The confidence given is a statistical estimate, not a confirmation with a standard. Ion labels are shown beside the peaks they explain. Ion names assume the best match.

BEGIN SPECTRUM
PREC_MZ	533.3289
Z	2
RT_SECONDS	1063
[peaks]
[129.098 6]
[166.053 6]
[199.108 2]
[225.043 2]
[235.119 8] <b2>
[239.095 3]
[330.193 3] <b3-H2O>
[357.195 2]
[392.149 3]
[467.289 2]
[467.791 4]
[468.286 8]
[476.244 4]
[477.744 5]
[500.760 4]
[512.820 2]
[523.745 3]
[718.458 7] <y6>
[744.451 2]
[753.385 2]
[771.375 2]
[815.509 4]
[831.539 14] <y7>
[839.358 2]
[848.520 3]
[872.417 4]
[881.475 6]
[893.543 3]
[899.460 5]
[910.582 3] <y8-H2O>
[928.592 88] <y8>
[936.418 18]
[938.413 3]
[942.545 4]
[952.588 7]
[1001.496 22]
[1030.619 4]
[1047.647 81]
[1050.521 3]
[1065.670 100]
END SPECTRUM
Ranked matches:
1. HPLKRKSSL - confident
Chemical formula: C47H84N16O12
Calculated mass: 1064.6455 Da
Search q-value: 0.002
From protein: Metallophosphoesterase 1 (MPPE1, Q53F39)
Protein positions: 14-22
Neutral mass: 1064.643 Da
Further peaks fit a co-eluting peptide: KPMKTSPEM(+15.99), 2+, precursor 532.76. Ions: y1 166.053, b3 357.195, y3 392.149, y7 839.358, b8 899.460, y8 936.418

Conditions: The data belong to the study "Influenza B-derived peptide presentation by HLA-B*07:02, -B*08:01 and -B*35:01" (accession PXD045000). organism=Homo sapiens. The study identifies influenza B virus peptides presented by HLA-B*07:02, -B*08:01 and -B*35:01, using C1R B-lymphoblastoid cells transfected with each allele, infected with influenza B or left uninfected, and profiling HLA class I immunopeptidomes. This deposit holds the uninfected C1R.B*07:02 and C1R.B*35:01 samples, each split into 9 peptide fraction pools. The samples were not digested with a protease. Run on Q Exactive.